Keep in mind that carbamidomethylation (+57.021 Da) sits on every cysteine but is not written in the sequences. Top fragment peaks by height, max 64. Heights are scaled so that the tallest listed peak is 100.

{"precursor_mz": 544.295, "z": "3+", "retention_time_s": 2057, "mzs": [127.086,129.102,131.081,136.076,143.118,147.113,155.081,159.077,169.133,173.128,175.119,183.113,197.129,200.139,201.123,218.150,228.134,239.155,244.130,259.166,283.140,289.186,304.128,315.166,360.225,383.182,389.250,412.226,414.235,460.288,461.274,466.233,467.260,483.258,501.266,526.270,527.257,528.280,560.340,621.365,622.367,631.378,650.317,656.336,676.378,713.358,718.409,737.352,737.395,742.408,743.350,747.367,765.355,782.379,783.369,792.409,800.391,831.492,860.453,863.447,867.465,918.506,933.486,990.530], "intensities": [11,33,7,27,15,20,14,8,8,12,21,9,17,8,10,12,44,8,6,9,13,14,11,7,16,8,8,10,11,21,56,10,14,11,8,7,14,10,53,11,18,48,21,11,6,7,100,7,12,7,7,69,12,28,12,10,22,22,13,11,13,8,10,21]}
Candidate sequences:
* DGKLNQGSLSAVTAAAK | 99%
Calculated mass: 1629.8686 Da; Share of listed intensity explained: 52%; Cleavages seen: 13 of 16; Protein: Probable electron transfer flavoprotein subunit alpha (SMACR_01843, A0A8S9A3W1); Position in protein: 45-61; Species: Sordaria macrospora; Measured neutral mass: 1629.863 Da; Residues the ladder does not order: D1-L4
Ions assigned: 718.409 -> y8 | 461.274 -> y5 | 560.340 -> y6 | 631.378 -> y7 | 228.134 -> internal LN | 129.102 -> y1-H2O | 782.379 -> b8-H2O | 800.391 -> b8 | 831.492 -> y9 | 147.113 -> y1 | 360.225 -> y4 | 289.186 -> y3 | 283.140 -> b3-H2O | 783.369 -> b8-NH3 | 218.150 -> y2 | 656.336 -> b6 | 414.235 -> b4 | 201.123 -> y2-NH3 | 528.280 -> b5 | 200.139 -> y2-H2O | 159.077 -> internal SA | 315.166 -> internal TAAA | 131.081 -> internal SA-CO | 713.358 -> b7 | 244.130 -> internal TAA

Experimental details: organism=Sordaria macrospora. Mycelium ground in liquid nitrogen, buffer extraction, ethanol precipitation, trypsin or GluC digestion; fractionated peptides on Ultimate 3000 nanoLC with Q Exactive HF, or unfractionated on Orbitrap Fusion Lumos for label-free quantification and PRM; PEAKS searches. Sample conditions: strain: R19027 (wild type); genotype: wild type; genome: PRJNA391581; material: mycelium; time: 7 days; medium: BMM liquid medium; method: trypsin digestion, pH 8. Protease used: trypsin.